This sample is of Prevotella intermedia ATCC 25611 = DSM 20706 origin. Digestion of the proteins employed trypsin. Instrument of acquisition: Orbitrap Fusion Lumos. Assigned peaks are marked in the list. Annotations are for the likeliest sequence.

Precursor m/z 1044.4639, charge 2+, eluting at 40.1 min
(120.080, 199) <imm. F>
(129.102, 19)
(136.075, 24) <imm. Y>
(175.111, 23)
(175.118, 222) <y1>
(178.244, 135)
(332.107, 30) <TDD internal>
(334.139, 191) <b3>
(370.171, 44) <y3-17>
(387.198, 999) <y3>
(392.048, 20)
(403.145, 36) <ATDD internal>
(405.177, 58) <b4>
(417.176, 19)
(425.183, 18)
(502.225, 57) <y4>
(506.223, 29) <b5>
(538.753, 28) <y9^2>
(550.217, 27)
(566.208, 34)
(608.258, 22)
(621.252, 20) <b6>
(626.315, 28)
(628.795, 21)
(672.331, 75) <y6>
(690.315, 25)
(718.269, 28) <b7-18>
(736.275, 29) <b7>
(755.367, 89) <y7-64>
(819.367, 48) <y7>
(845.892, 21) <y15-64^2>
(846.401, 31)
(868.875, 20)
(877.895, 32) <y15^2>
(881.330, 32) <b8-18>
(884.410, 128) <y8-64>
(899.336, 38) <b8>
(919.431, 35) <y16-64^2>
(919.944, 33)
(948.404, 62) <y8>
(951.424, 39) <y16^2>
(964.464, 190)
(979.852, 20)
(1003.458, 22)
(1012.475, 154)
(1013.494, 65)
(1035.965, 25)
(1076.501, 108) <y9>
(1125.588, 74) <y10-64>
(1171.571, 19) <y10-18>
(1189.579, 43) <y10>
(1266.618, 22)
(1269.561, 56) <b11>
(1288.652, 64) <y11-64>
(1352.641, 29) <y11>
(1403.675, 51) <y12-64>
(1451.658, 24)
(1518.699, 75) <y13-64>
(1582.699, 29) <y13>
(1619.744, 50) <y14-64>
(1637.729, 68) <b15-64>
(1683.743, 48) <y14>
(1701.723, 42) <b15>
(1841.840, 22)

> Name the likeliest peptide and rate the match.
ADFATDDYLKEM(ox)GIDPDR [secure]

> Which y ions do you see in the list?
y1, y3, y4, y6, y7, y8, y9, y10, y11, y13, y14, y15 and y16.

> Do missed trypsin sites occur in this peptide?
1 missed: after K10.

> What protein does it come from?
2-oxoacid:acceptor oxidoreductase subunit alpha (CTM58_07065, A0A2D3L691), residues 121 to 138; the same sequence is also encoded elsewhere (other genes: 9).